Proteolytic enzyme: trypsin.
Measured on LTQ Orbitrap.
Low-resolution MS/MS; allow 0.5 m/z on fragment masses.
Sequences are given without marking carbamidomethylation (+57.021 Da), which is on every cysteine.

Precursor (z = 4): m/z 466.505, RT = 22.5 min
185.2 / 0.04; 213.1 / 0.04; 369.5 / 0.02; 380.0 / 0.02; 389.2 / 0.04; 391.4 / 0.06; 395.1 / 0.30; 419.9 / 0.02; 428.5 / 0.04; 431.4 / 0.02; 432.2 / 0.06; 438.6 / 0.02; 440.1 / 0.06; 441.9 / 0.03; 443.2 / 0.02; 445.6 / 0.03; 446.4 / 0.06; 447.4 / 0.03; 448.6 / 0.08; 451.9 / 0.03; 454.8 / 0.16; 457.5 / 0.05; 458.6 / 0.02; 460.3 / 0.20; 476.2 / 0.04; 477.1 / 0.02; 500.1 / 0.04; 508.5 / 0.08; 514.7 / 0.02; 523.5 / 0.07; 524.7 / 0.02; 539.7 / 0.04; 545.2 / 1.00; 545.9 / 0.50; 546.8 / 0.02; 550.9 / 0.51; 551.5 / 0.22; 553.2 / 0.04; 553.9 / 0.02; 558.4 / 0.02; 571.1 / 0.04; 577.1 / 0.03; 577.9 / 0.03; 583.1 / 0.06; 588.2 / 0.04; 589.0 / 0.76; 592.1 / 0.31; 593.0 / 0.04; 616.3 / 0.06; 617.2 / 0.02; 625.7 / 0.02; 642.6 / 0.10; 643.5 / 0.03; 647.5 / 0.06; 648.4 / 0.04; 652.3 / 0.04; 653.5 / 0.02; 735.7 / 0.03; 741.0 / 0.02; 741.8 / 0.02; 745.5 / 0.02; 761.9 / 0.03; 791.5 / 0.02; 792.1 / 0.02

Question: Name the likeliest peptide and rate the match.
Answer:
* VLQCHK(+6.02)PVHAEYLEK(+6.02)	99%

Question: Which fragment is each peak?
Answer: b10^2+ or y14^3+ = 589.0 | y13^3+ = 550.9 | y3 = 395.1 | b2 = 213.1 | a2 = 185.2 | y12^2+ = 761.9 | y4 = 558.4

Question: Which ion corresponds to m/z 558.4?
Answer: The ion y4 gives the peak at m/z 558.4; it corresponds to the last 4 residues (YLEK), charge 1+.